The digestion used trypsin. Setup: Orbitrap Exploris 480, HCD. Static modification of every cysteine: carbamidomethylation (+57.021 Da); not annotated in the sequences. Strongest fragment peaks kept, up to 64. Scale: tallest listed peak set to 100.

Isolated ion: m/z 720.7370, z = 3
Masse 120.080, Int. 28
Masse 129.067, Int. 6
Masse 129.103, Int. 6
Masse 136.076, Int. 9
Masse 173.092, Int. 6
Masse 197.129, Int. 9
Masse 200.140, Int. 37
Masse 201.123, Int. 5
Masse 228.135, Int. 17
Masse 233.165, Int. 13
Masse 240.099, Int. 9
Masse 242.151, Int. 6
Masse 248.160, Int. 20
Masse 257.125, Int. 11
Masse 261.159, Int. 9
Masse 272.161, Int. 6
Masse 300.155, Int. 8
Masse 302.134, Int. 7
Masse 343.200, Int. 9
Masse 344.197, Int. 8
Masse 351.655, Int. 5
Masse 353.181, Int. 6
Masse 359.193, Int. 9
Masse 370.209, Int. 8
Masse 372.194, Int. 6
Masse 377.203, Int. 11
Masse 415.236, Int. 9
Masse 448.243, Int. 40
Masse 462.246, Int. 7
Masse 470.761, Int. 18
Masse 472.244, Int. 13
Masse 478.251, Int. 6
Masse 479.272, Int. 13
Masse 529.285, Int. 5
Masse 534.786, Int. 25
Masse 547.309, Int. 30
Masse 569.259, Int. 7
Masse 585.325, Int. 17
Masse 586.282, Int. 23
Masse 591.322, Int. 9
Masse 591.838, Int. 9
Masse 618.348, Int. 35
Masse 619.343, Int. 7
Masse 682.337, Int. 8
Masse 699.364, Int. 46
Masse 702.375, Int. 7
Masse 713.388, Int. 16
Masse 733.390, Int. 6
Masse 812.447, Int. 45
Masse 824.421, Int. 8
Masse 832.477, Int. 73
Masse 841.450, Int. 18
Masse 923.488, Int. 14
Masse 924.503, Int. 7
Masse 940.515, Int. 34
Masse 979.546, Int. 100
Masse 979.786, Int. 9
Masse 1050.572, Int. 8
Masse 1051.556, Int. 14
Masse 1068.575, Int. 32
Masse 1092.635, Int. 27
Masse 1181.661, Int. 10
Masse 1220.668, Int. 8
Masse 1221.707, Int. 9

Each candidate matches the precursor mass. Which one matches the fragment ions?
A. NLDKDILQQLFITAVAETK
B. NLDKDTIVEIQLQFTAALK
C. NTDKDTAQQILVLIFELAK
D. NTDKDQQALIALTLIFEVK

The answer is NLDKDILQQLFITAVAETK, option A. Counting the matched b and y ions gives 19 for A, 2 for B, 0 for C and 1 for D.

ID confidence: very strong, 99%
Labelled peaks: {"immonium F": 120.080, "y1-H2O+": 129.103, "int. TA": 173.092, "a2+": 200.140, "b2+": 228.135, "int. LF-CO": 233.165, "int. LQ": 242.151, "y2+": 248.160, "int. QQ": 257.125, "int. LF": 261.159, "int. TAV": 272.161, "int. VAE": 300.155, "int. AET": 302.134, "int. TAVA": 343.200, "y3-H2O+": 359.193, "int. LQQ": 370.209, "y3+": 377.203, "y4+": 448.243, "b8-NH3++": 462.246, "b8++": 470.761, "int. LDKD": 472.244, "b9++": 534.786, "y5+": 547.309, "b5-NH3+": 569.259, "b5+": 586.282, "b10++": 591.322, "y6+": 618.348, "b6-NH3+": 682.337, "b6+": 699.364, "y7-NH3+": 702.375, "b7+": 812.447, "y8+": 832.477, "b8-NH3+": 923.488, "b8+": 940.515, "y9+": 979.546, "b9-H2O+": 1050.572, "b9-NH3+": 1051.556, "b9+": 1068.575, "y10+": 1092.635, "b10+": 1181.661, "y11+": 1220.668}